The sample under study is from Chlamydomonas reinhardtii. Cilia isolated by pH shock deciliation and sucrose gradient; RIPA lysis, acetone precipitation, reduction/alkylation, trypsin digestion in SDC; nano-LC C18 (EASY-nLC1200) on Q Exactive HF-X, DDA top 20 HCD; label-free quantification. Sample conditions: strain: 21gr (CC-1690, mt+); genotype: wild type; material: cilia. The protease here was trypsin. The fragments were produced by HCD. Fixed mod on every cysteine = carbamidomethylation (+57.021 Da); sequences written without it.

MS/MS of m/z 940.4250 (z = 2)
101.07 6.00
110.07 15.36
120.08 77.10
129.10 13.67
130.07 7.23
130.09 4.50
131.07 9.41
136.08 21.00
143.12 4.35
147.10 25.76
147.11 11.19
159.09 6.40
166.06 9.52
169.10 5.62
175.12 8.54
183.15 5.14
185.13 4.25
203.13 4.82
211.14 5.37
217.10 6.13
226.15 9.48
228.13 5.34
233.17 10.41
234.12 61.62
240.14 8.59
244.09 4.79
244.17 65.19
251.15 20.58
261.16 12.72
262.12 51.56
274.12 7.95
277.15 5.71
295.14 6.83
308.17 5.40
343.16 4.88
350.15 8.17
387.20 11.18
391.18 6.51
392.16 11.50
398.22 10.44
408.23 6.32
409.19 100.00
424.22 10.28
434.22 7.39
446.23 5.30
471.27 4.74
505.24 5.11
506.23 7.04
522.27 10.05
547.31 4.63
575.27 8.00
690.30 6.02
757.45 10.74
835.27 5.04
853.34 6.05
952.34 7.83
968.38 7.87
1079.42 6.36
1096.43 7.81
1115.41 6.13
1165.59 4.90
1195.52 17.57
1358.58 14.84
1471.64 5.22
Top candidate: NFFLYVQDYDESDPK
Match confidence: 99%
PTMs: none | Chemical formula: C87H118N18O29 | Theoretical neutral mass: 1878.8312 Da | Precursor error: +2.3 ppm | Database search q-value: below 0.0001 | From protein: Guanosine nucleotide diphosphate dissociation inhibitor (CHLRE_09g388467v5, A8J146) | Taxon: Chlamydomonas reinhardtii | Order taken from the database: N1-F2, D8-Y9, S12-D13
Peak identities:
Imm-Q	101.07
Imm-F	120.08
y1-H2O+	129.10
y1-NH3+	130.09
Imm-Y	136.08
y1+	147.11
y2-H2O+	226.15
internal VQ	228.13
internal FL-CO	233.17
a2+	234.12
internal QD	244.09
y2+	244.17
internal FL	261.16
b2+	262.12
internal LY	277.15
internal FF	295.14
internal VQD	343.16
b3-H2O+	391.18
b3-NH3+	392.16
internal FFL	408.23
b3+	409.19
internal FLY	424.22
y4+	446.23
b4-NH3+	505.24
internal YVQD	506.23
b4+	522.27
y5+	575.27
y6+	690.30
y8+	968.38
y9-NH3+	1079.42
y9+	1096.43
y10+	1195.52
y11+	1358.58
y12+	1471.64